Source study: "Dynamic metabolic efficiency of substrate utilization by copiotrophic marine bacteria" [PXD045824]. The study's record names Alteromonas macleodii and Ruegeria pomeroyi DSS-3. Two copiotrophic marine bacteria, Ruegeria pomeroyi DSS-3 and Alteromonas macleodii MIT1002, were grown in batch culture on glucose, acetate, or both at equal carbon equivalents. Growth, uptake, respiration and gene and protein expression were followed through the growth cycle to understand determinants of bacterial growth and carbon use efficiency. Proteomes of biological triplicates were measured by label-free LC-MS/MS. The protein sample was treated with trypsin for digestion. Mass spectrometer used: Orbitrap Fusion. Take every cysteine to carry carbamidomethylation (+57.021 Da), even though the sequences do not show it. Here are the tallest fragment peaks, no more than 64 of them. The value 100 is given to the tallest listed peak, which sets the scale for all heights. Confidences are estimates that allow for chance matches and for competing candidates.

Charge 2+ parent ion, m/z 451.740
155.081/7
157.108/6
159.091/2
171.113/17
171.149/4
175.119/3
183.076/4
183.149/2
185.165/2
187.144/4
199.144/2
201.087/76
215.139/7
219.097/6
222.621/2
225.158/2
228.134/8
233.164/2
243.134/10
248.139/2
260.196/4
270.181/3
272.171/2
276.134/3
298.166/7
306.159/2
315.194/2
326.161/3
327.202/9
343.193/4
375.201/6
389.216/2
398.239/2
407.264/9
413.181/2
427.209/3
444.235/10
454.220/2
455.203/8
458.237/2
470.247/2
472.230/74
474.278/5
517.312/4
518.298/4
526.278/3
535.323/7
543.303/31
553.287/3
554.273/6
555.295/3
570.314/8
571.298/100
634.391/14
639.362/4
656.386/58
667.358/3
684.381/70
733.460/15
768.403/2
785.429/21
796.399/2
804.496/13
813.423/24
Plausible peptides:
1. RWEVLEA | very high
Modified residues: none
Chemical formula: C41H63N11O12
Share of listed intensity explained: 72%
Backbone bonds with an ion: 4 of 6
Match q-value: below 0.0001
Organism: Ruegeria pomeroyi
Neutral mass: 901.465 Da
Stretches of unproven order: R1-E3
Identified fragments: 571.298 b4; 201.087 y2-H2O; 472.230 b3; 684.381 b5; 656.386 a5; 543.303 a4; 813.423 b6; 785.429 a6; 243.134 int(LE); 444.235 a3; 455.203 b3-NH3; 215.139 int(LE-CO); 219.097 y2; 554.273 b4-NH3; 667.358 b5-NH3; 326.161 b2-NH3; 553.287 b4-H2O; 454.220 b3-H2O; 159.091 immonium W; 315.194 a2; 796.399 b6-NH3